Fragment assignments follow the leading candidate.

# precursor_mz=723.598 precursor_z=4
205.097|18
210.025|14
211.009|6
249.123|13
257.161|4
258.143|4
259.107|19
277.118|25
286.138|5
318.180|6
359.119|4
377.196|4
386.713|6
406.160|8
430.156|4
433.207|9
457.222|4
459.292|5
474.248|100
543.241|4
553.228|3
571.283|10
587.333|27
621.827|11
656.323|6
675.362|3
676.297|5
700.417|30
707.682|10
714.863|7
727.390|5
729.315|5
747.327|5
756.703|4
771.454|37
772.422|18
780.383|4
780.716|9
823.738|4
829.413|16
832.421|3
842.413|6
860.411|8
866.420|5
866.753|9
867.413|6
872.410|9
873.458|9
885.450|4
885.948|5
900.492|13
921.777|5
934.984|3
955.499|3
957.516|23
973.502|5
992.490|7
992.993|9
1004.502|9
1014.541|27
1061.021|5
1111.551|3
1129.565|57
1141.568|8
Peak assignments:
y4 459.292
y6 675.362
y7 772.422
y7^2 386.713
y8 873.458
y9 1004.502
y10 1141.568
y10^2 571.283
y13^2 727.390
y16^2 885.450
y17^2 934.984
y18^2 992.490
y19^2 1061.021
y19^3 707.682
y20^3 756.703
y21^3 780.383
y22^3 829.413
y23^3 872.410
b2 277.118
b3 406.160
b4 553.228
y2-H2O 257.161
y2-NH3 258.143
b2-H2O 259.107
a2 249.123
int. TPS 286.138
y21^3+i 780.716
y16^2+i 885.948
y18^2+i 992.993
Suggested sequence: [Acetyl]-SFEFAFHDVSNDAIKHMTPSEALQK
P(correct): 0.99
Modifications: acetylation on the N-terminus; Formula: C129H191N33O41S; Calculated monoisotopic mass: 2890.3596 Da; Share of listed intensity explained: 33%; Backbone bonds with an ion: 15 of 24; From protein: Uncharacterized protein (C3747_187g137c, A0A2V2V354); Protein positions: 2-26; Precursor neutral mass: 2890.363 Da; Stretches of unproven order: S1-F2, S10-D12, A13-K15, S20-E21, A22-K25
Further peaks fit a co-eluting peptide: FGLDGGEALIPAMR, 2+, precursor 723.88. Ions: b2 205.097, b3 318.180, y3 377.196, b4 433.207, y4 474.248, y5 587.333, y6 700.417, b8 747.327, y7 771.454, b9 860.411, y8 900.492, y9 957.516, b10 973.502, y10 1014.541, y11 1129.565

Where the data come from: Organisms in this study: Leishmania tarentolae and Trypanosoma cruzi cruzi. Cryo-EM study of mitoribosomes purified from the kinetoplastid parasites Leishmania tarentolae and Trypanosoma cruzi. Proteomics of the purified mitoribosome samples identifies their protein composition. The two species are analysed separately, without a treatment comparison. Enzyme: trypsin. The mass spectrometer was Q Exactive.